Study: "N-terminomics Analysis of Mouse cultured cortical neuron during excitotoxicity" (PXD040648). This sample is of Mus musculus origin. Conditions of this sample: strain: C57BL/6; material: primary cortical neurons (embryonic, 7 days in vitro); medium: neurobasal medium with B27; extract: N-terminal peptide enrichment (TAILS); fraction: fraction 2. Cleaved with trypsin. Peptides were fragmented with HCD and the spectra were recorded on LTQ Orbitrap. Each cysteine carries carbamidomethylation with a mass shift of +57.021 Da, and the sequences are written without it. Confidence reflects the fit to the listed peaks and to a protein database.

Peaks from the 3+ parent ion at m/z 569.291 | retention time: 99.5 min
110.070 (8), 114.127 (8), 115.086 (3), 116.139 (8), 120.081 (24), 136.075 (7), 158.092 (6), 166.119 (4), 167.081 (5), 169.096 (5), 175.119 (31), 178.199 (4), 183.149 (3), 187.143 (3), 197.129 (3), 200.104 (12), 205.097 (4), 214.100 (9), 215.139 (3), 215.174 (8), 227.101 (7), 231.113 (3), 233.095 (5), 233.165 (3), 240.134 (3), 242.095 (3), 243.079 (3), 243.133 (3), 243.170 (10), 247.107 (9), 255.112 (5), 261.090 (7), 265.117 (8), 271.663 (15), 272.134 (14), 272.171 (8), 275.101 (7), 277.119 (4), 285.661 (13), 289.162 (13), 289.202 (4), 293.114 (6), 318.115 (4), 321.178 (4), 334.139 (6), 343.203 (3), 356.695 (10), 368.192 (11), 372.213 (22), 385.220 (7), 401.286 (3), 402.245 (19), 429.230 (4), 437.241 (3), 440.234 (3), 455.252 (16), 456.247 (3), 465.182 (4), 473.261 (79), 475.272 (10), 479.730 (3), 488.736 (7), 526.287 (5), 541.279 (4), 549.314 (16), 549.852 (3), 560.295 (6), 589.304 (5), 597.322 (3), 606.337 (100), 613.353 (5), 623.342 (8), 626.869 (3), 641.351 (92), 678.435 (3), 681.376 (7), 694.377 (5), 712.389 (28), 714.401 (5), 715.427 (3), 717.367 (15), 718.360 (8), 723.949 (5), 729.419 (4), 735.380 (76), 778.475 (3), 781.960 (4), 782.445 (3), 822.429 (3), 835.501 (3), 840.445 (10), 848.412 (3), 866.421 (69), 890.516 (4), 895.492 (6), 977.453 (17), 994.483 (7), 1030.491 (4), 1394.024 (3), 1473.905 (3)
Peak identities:
175.119 y1 +R
289.162 y2 +N
402.245 y3 +L
549.314 y4 +F
606.337 y5 +G
735.380 y6 +E
368.192 y6^2
866.421 y7 +M
994.483 y8 +Q
243.170 b2 +[Dimethyl]-TL
372.213 b3 +E
473.261 b4 +T
641.351 b6 +PA
712.389 b7 +A
840.445 b8 +Q
158.092 y1-NH3
272.134 y2-NH3
385.220 y3-NH3
589.304 y5-NH3
717.367 y6-H2O
718.360 y6-NH3
848.412 y7-H2O
977.453 y8-NH3
488.736 y8-H2O^2
455.252 b4-H2O
623.342 b6-H2O
694.377 b7-H2O
822.429 b8-H2O
215.174 a2
613.353 a6
169.096 int PA
200.104 int AQ
205.097 int GF
215.139 int LE-CO
233.095 int ME-CO
240.134 int PAA
243.079 int ME-H2O
243.133 int LE
261.090 int ME
334.139 int EGF
465.182 int MEGF
120.081 immonium F
Putative peptide: [Dimethyl]-TLETPAAQMEGFLNR (prob. 90%)
Calculated monoisotopic mass: 1704.8505 Da
Intensity explained: 73%
Protein: Spectrin beta chain, non-erythrocytic 1 (Sptbn1, Q62261)
Residues: 2191-2205
Organism: Mus musculus
Measured neutral mass: 1704.851 Da